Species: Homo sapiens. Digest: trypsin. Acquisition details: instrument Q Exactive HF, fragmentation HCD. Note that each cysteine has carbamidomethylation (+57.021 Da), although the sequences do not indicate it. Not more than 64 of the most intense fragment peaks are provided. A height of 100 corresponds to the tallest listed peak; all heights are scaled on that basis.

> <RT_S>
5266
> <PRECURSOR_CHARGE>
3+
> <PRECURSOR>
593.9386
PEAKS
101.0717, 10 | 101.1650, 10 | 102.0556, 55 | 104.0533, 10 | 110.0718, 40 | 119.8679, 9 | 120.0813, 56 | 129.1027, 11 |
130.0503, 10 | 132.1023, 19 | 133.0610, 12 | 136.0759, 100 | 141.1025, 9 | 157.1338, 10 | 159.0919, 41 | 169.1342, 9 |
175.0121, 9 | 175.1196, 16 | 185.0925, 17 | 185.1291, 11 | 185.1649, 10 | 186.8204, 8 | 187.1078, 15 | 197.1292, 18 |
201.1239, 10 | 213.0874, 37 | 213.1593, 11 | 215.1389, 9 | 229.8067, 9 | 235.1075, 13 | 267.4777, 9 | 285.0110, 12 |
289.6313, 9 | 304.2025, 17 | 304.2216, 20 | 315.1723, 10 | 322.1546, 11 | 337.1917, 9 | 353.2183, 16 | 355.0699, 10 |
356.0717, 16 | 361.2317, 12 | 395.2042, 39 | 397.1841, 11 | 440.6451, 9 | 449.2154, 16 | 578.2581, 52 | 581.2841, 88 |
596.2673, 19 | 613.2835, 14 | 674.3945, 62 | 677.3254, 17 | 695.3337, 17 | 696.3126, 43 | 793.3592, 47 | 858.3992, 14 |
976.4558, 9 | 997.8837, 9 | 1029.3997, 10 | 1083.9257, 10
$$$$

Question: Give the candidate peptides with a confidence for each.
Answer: {"ESLHEVYEPDWYGR": "99%"}

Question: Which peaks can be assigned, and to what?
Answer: immonium Y = 136.0759; y4+ = 581.2841; a1+ = 102.0556; b5-H2O+ = 578.2581; y6+ = 793.3592; y5+ = 696.3126; immonium W = 159.0919; immonium H = 110.0718; y3+ = 395.2042; internal-PD = 213.0874; b5+ = 596.2673; b6-H2O+ = 677.3254; b6+ = 695.3337; internal-PD-CO = 185.0925; b4-H2O+ = 449.2154; y1+ = 175.1196; b7+ = 858.3992; y6++ = 397.1841; internal-SL = 201.1239; b5-H2O++ = 289.6313

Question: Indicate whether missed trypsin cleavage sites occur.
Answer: Missed cleavages: none.

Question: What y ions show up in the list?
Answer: y1, y3, y4, y5 and y6.

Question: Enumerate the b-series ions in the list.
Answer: b5, b6 and b7.

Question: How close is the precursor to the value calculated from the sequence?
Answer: The theoretical value, m/z 593.9373, yields a relative error of +2.2 ppm.